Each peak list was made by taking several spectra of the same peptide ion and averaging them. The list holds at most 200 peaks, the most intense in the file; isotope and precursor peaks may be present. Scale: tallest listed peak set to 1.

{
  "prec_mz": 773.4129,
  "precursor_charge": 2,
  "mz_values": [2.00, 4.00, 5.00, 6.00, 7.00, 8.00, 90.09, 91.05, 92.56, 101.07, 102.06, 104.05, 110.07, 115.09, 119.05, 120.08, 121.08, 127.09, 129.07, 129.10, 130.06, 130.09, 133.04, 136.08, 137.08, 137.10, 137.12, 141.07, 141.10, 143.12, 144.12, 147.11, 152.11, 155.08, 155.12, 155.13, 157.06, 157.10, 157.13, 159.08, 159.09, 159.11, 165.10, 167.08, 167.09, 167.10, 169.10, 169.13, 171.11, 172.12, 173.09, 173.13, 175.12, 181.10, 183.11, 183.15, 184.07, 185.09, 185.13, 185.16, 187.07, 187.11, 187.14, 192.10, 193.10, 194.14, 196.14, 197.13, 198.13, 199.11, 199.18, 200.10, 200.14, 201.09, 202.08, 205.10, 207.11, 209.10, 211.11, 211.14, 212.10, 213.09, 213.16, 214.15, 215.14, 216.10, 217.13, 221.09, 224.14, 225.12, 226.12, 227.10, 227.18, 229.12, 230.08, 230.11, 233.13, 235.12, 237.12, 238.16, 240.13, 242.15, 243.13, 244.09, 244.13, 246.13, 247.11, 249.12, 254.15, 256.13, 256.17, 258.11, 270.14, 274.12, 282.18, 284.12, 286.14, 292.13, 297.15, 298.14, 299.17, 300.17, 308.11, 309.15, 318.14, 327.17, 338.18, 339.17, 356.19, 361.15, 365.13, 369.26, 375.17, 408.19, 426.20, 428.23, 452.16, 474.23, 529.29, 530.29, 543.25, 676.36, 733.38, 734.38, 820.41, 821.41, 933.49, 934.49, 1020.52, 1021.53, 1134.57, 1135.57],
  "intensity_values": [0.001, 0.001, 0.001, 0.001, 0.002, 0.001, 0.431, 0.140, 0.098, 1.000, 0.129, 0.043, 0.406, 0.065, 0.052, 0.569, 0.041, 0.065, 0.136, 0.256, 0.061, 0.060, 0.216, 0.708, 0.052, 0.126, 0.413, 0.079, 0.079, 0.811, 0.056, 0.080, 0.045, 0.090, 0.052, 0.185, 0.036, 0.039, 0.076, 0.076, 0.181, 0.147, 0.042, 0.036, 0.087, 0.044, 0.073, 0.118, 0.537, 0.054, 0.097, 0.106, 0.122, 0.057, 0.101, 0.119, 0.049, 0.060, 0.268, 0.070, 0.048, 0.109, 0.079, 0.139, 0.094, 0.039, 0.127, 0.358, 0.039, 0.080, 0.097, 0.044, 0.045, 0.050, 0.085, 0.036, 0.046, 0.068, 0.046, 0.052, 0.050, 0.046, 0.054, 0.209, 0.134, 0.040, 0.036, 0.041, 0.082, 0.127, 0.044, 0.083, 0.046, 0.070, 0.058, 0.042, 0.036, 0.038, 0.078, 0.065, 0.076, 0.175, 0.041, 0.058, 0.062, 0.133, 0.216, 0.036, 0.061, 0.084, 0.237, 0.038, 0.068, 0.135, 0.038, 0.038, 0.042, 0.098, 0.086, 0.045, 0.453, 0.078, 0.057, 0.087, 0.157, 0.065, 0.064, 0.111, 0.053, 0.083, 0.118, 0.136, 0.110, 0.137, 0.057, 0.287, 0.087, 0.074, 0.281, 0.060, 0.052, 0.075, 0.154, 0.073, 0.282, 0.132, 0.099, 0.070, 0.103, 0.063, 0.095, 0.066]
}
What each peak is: [(155.13, "y1"), (256.17, "y2"), (369.26, "y3"), (529.29, "y4"), (676.36, "y5"), (733.38, "y6"), (820.41, "y7"), (933.49, "y8"), (1020.52, "y9"), (1134.57, "y10"), (171.11, "b2"), (299.17, "b3"), (137.12, "y1-H2O"), (238.16, "y2-H2O"), (143.12, "a2"), (274.12, "int SGF-H2O"), (292.13, "int SGF"), (356.19, "int QLN"), (365.13, "int GFC(cam)"), (375.17, "int C(cam)LT"), (452.16, "int SGFC(cam)"), (101.07, "immonium Q"), (120.08, "immonium F"), (133.04, "immonium C(cam)"), (121.08, "immonium F isotope"), (144.12, "a2 isotope"), (172.12, "b2 isotope"), (300.17, "b3 isotope"), (530.29, "y4 isotope"), (734.38, "y6 isotope"), (821.41, "y7 isotope"), (934.49, "y8 isotope"), (1021.53, "y9 isotope"), (1135.57, "y10 isotope")]
Top candidate: AVQLNSLSGFC(cam)LTK(+8)
How sure: 99%
Modifications: carbamidomethylation on C11 and a heavy SILAC label on K14; Molecular formula: C61[13C]6H112N16[15N]2O21S; Monoisotopic mass: 1544.8112 Da; Matched intensity: 39%; Bonds covered: 12 of 13; From protein: Adenylosuccinate synthetase (purA, P0A7D4); Protein positions: 319-332; Order taken from the database: A1-V2

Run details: The sample is from Escherichia coli. Fragmentation mode: HCD.